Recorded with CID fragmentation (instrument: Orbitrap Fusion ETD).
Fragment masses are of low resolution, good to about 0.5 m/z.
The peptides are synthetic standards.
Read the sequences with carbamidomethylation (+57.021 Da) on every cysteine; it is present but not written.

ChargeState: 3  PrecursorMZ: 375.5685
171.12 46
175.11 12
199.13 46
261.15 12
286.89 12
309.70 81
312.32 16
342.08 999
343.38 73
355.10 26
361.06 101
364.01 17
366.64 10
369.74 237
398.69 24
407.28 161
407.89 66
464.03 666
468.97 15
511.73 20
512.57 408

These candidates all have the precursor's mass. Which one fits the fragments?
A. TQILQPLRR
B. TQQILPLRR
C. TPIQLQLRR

C.

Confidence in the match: 99%
Identified fragments: 171.12 a2, 199.13 b2, 309.70 y7+++, 342.08 y8+++, 343.38 y5++, 369.74 precursor-H2O+++, 407.28 y6++, 464.03 y7++, 512.57 y8++